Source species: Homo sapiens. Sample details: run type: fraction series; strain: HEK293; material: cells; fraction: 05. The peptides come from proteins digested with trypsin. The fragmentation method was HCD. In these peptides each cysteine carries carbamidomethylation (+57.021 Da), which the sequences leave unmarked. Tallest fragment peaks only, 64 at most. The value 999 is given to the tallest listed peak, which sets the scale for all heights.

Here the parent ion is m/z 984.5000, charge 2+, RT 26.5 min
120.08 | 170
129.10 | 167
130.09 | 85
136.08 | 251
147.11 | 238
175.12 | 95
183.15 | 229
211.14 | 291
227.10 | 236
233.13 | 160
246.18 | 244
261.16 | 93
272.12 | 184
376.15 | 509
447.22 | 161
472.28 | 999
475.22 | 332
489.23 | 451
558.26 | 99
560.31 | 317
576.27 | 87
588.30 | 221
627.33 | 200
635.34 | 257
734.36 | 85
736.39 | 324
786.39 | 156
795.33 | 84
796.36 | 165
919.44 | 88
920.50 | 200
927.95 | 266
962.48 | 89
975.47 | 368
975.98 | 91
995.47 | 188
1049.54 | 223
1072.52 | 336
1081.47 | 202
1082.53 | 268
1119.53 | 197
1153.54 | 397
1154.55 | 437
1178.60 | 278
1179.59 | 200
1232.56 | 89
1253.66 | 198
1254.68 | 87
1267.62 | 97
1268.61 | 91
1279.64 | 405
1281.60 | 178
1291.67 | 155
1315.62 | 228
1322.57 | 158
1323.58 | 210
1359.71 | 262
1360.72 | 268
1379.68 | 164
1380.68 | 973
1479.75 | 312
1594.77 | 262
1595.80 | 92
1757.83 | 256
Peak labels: 129.10 [y1-H2O] | 130.09 [y1-NH3] | 136.08 [Y immonium] | 147.11 [y1] | 183.15 [a2] | 211.14 [b2] | 227.10 [internal PE] | 246.18 [y2] | 376.15 [internal PYD] | 472.28 [y4] | 475.22 [internal PYDV] | 489.23 [b4] | 560.31 [a5] | 576.27 [internal PYDVT] | 588.30 [b5] | 635.34 [y5] | 736.39 [y6] | 919.44 [b8] | 920.50 [y8] | 927.95 [y16++] | 975.98 [precursor-NH3++] | 1049.54 [y9] | 1119.53 [b10] | 1178.60 [y10] | 1279.64 [y11] | 1315.62 [b12-H2O] | 1380.68 [y12] | 1479.75 [y13] | 1594.77 [y14] | 1757.83 [y15]
Candidate sequences:
  LPYDVTTEQ(deam)ALTYPEVK | 99%
Mods: deamidation on Q9; Molecular formula: C90H138N18O31; Error: +4.0 ppm; Matched intensity: 59%; Source protein: Ras GTPase-activating-like protein IQGAP2 (IQGAP2, Q13576); Order not shown by the fragments: P14-E15